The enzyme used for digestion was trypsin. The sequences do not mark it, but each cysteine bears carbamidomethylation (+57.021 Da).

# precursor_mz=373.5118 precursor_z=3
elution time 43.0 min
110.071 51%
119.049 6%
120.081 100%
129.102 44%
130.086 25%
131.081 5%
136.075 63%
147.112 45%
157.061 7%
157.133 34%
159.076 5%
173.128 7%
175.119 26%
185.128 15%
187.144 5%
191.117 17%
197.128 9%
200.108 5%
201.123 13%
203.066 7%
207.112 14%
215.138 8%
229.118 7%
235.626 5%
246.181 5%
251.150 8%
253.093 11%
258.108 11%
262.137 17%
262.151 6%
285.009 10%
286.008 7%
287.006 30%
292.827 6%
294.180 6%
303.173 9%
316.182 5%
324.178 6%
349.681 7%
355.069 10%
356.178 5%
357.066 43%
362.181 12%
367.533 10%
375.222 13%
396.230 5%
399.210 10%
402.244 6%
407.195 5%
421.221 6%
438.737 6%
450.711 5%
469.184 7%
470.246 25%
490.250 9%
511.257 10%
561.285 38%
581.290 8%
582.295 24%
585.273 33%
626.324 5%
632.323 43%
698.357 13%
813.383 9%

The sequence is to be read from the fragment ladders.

With m/z 373.5118 and charge 3+, the precursor has a neutral mass of 1117.514 Da.

y series, read from the C-terminus, beginning at water plus a proton (19.018):
y1 175.119: +156.101 = R
y2 262.151: +87.032 = S
y3 399.210: +137.059 = H
y4 470.246: +71.036 = A
y5 585.273: +115.027 = D
y6 698.357: +113.084 = L/I
y7 813.383: +115.026 = D
How far from the last y ion to MH+? 305.14 = unidentified residues

Sequence with mass gaps: [gap 305.14]DLDAHSR. I and L are not distinguished.

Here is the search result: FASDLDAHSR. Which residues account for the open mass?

305.14: FAS, 305.138 by calculation
Calculated mass 1117.515 Da; observed 1117.514 Da.

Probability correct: 0.99
Fragment matches: 110.071 (imm. H), 120.081 (imm. F), 175.119 (y1), 191.117 (a2), 200.108 (y3^2+), 235.626 (y4^2+), 262.151 (y2), 349.681 (y6^2+), 399.210 (y3), 407.195 (y7^2+), 450.711 (y8^2+), 470.246 (y4), 585.273 (y5), 698.357 (y6), 813.383 (y7)